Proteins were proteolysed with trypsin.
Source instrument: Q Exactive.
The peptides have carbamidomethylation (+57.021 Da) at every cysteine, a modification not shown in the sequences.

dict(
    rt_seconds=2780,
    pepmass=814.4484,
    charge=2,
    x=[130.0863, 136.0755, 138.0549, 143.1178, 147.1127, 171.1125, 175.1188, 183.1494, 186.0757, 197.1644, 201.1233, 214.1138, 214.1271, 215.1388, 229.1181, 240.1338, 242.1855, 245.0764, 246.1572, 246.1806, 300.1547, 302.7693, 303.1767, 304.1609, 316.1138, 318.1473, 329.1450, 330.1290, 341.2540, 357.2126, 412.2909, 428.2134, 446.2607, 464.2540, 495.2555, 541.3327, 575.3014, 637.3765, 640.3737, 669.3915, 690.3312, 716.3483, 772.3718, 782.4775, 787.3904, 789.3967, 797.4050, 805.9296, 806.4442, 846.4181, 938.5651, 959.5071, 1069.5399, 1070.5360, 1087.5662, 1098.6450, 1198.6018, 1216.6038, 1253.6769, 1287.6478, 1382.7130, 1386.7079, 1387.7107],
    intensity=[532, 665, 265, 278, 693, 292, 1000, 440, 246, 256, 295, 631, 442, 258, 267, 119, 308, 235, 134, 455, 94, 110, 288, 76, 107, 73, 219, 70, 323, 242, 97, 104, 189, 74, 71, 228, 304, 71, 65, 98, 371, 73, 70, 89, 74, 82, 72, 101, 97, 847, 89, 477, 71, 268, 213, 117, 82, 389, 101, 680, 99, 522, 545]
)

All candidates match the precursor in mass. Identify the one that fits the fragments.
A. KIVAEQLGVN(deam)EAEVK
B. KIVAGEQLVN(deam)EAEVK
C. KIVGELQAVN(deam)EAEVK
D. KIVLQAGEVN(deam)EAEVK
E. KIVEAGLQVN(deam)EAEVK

A, namely KIVAEQLGVN(deam)EAEVK.

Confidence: high, 99%
Peak assignments: {"y8": 846.4181, "y1": 147.1127, "y12": 1287.6478, "y13 M+1": 1387.7107, "y1-NH3": 130.0863, "y13": 1386.7079, "y9": 959.5071, "y2": 246.1806, "y11": 1216.6038, "y6": 690.3312, "b3": 341.2540, "b2": 242.1855, "y5": 575.3014, "EV-CO internal": 201.1233, "VA internal": 171.1125, "VA-CO internal": 143.1178, "y10-NH3": 1070.5360, "EV internal": 229.1181, "y3-H2O": 357.2126, "N(deam)E internal": 245.0764, "b5": 541.3327, "AEQ internal": 329.1450, "y10": 1087.5662, "y4": 446.2607, "N(deam)EA internal": 316.1138, "VAEQ internal": 428.2134, "prec-NH3++": 805.9296, "b12": 1253.6769, "b13": 1382.7130, "b6": 669.3915, "b4": 412.2909, "VAE internal": 300.1547, "b9": 938.5651, "b7": 782.4775, "y11-H2O": 1198.6018, "y7": 789.3967, "EAE internal": 330.1290, "y7-NH3": 772.3718}